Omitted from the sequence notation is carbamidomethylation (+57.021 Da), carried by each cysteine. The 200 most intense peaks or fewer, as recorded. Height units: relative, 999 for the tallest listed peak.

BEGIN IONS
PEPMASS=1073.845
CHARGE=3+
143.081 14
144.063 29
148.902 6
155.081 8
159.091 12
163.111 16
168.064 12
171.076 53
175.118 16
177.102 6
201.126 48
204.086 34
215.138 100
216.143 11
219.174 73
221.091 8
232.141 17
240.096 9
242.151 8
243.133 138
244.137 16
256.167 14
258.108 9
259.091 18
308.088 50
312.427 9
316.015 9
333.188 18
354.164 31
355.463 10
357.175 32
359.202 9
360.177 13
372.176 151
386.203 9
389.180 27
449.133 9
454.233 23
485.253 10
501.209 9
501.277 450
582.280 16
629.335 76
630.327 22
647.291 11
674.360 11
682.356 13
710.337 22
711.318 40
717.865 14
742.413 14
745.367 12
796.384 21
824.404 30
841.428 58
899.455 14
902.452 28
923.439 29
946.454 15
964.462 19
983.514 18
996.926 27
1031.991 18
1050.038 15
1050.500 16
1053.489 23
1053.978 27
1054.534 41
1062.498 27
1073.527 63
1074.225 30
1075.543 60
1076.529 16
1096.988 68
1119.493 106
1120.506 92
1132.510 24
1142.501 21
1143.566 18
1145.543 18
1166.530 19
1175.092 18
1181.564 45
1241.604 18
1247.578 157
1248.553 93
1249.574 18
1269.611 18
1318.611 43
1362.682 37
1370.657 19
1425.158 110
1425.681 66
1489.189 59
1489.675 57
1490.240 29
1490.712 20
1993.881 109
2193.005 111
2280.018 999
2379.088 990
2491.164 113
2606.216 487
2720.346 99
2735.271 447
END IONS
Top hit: LEELENLVSSLREQCTAGAGCCLQPATGR
Confidence: confident, 99%
Modifications: only the fixed ones; Monoisotopic mass: 3218.5118 Da; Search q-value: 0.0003; From protein: Tenascin (TNC, P24821); Protein positions: 126-154; Measured neutral mass: 3218.513 Da; Residues whose order the peaks leave open: L1-E2, N6-L7, R12-C15, G18-A19, P25-A26
Assigned peaks: 175.12 y1, 215.14 a2, 216.14 a2 isotope, 232.14 y2, 240.10 internal EQ-H2O, 242.15 internal LQ, 243.13 b2, 244.14 b2 isotope, 258.11 internal EQ, 259.09 internal EE, 333.19 y3, 354.16 b3-H2O, 357.18 internal LEN, 372.18 b3, 485.25 b4, 501.28 y5, 629.34 y6, 710.34 y14++, 711.32 b6-NH3, 742.41 y7, 824.40 b7-NH3, 841.43 b7, 902.45 y8, 996.93 y18++, 1053.49 y19++, 1062.50 y9, 1096.99 y20++, 1119.49 y10, 1120.51 y10 isotope, 1247.58 y12, 1318.61 y13, 1489.19 y27++, 2193.01 y20, 2280.02 y21, 2379.09 y22, 2606.22 y24, 2735.27 y25

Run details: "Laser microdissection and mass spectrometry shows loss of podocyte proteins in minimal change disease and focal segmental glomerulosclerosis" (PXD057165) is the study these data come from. In terms of species, the sample is from Homo sapiens. Sample conditions: material: kidney glomeruli (laser-microdissected, FFPE biopsy); clinical group: primary focal segmental glomerulosclerosis. The sample was digested using trypsin. The instrument used was Q Exactive.